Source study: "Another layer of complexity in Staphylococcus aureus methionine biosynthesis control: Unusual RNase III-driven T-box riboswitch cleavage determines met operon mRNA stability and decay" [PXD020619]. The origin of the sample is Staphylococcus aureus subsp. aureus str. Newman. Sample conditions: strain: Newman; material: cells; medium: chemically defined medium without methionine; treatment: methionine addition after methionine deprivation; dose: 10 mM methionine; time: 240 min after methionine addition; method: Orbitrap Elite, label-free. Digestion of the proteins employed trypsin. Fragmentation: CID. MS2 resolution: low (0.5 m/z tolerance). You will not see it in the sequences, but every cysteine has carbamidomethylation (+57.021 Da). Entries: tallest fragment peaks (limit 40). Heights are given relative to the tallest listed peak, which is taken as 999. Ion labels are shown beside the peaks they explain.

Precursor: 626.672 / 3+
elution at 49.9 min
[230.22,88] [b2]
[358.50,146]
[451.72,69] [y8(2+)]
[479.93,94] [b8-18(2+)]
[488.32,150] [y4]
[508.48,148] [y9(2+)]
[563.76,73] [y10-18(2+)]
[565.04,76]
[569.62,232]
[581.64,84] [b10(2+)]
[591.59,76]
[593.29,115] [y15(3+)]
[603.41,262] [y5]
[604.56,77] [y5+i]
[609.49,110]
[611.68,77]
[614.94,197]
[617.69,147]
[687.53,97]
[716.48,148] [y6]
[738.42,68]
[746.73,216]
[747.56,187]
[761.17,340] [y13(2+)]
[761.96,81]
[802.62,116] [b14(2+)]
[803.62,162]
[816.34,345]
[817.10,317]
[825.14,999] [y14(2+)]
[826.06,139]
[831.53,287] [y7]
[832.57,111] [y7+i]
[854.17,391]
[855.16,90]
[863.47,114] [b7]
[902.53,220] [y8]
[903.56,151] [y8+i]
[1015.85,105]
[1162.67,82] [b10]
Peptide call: TKQFQTELADIDNVKK [very strong]
Modifications: none; Elemental formula: C82H136N22O28; Calculated monoisotopic mass: 1876.9894 Da; Matched intensity: 53%; Bonds covered: 10 of 15; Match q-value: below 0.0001; Protein match: Protein translocase subunit SecA 1 (secA1, A6QF62); Protein positions: 44-59; Species: Staphylococcus aureus; Stretches of unproven order: F4-E7, N13-V14